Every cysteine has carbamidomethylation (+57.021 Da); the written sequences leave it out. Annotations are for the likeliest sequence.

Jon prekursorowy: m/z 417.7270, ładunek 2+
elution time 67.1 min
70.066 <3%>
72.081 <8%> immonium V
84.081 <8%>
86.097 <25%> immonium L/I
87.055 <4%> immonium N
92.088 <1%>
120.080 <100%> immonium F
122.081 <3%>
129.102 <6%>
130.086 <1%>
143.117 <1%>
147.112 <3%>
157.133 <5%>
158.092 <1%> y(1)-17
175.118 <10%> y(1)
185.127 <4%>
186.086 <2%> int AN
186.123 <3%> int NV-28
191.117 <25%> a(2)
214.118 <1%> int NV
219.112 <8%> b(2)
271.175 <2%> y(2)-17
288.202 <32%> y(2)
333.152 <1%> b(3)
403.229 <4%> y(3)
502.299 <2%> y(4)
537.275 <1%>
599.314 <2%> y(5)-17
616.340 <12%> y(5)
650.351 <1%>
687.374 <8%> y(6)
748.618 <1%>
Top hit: FANVDIR
Posterior probability: 0.99
Chemical formula: C37H59N11O11 | Calculated mass: 833.4396 Da | Matched intensity: 86% | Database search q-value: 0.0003

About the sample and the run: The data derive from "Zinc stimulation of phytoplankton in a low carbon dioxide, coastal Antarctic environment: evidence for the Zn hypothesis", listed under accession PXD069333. Sample conditions: organism: marine phytoplankton community (marine metagenome); material: seawater particulate biomass on GFF filter; setting: coastal Antarctic surface ocean, shipboard incubation. The peptides result from digestion with trypsin. Acquisition was done on Orbitrap Fusion.